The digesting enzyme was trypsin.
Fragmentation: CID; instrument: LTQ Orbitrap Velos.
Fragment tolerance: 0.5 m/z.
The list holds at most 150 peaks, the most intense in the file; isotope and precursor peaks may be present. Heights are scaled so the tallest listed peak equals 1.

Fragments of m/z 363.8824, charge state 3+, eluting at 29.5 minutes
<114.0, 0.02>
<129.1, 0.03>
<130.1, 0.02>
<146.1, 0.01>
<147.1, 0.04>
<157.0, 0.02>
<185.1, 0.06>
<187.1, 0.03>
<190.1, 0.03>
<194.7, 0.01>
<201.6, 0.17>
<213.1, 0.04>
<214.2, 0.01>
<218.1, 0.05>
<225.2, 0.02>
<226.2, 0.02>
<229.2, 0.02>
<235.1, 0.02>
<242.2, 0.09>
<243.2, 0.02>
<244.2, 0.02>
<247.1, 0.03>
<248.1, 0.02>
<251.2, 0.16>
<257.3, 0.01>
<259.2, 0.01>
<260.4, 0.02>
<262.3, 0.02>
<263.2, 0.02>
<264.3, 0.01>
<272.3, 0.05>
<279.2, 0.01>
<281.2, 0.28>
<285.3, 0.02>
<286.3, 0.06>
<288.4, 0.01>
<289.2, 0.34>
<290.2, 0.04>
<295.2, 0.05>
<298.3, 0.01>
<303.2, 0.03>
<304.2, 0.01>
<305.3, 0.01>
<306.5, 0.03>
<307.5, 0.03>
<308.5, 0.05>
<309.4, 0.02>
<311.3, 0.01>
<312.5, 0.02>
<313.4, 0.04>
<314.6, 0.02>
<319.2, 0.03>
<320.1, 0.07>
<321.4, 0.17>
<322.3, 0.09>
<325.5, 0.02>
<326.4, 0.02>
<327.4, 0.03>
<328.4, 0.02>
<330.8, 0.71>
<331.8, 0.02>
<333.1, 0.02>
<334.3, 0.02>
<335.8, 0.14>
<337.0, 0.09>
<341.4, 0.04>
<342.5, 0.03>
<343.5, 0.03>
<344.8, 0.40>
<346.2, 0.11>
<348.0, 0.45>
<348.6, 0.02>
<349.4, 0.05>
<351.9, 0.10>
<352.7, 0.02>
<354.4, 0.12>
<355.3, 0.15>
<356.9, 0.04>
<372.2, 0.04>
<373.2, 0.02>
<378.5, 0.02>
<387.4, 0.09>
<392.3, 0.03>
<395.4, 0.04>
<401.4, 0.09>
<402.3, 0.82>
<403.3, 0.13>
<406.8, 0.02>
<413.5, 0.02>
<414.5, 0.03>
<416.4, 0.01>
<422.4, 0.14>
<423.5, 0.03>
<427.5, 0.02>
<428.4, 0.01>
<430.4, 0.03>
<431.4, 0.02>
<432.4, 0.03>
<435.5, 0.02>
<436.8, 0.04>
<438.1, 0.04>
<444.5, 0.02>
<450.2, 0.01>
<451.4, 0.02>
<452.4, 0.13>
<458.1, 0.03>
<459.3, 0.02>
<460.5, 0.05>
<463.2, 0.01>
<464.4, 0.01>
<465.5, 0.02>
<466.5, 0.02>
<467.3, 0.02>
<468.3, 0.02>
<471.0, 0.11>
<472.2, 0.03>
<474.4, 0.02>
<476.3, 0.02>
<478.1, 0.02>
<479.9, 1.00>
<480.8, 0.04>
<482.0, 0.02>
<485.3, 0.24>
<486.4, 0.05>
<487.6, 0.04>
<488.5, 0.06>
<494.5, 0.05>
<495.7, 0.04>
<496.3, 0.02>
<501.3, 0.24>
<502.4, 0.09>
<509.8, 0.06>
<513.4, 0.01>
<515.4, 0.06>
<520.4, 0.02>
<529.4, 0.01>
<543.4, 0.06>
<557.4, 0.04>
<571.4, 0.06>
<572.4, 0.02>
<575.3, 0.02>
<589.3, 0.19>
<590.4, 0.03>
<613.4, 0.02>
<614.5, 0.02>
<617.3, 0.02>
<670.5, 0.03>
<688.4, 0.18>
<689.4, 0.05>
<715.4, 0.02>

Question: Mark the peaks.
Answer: 147.1 is y1+, 201.6 is y4++, 218.1 is y2+, 247.1 is b2+, 251.2 is y5++, 289.2 is y3+, 335.8 is b6-H2O++, 344.8 is b6++, 401.4 is b7++, 402.3 is y4+, 403.3 is y4+ isotope, 422.4 is y8++, 471.0 is y9-H2O++, 476.3 is b4+, 479.9 is y9++, 501.3 is y5+, 502.4 is y5+ isotope, 589.3 is b5+, 590.4 is b5+ isotope, 688.4 is b6+, 689.4 is b6+ isotope, 715.4 is y7+

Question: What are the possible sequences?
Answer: MDKTIVIAAK
ID confidence: 99%

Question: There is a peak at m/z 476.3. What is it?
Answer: m/z 476.3: b4+, the first 4 residues (MDKT), charge 1+.

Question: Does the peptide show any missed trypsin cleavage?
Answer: Yes, 1; the enzyme did not cut after K3.